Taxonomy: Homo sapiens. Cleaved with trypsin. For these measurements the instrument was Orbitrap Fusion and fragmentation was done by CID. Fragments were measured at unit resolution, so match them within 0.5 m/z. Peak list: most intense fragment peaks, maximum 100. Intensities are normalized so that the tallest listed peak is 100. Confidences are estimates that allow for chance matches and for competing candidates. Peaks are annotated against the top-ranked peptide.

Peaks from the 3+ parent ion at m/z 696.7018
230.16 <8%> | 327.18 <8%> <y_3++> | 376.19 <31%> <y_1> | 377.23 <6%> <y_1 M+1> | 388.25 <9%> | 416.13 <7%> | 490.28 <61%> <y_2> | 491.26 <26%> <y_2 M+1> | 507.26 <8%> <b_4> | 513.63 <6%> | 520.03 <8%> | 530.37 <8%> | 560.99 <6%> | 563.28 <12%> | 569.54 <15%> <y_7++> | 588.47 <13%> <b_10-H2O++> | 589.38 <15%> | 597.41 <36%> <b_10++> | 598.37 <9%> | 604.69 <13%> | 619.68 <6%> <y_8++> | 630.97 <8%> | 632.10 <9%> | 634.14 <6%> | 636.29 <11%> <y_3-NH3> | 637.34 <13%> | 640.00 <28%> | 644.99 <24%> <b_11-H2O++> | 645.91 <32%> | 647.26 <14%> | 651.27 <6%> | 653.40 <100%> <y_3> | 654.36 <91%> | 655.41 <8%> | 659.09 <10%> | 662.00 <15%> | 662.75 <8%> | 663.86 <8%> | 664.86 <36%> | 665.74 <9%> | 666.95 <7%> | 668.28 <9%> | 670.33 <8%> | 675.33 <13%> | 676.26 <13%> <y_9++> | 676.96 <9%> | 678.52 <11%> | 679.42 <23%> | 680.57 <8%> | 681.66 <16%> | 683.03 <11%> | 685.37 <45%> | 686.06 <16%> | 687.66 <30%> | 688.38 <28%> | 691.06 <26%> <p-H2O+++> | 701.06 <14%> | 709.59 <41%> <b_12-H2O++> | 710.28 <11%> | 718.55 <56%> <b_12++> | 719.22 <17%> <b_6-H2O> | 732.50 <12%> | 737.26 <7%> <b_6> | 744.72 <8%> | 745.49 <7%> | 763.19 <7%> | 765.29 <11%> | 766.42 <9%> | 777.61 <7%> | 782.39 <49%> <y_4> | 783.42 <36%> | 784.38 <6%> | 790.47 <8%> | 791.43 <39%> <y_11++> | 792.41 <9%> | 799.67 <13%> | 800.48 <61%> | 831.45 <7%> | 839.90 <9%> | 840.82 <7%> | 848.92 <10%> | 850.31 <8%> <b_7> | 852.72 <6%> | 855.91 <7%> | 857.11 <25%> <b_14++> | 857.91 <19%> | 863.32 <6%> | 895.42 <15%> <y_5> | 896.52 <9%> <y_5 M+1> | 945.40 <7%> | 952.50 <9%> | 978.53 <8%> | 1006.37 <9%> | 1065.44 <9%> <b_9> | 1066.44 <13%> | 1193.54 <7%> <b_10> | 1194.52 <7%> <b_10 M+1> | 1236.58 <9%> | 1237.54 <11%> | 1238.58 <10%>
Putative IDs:
1. LQHQTELTNQLEYNK(tmt) (almost certain)
Modified residues: a TMT 6/10/11-plex tag on K15
Molecular formula: C88[13C]4H147N24[15N]O30
Monoisotopic mass: 2087.0850 Da
Intensity explained: 40%
Cleavages seen: 10 of 14
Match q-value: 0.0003
Source protein: Serine/threonine-protein kinase TAO1 (TAOK1, Q7L7X3)
Protein positions: 680-694
Measured neutral mass: 2087.084 Da
Residues whose order the peaks leave open: L1-Q4, T5-E6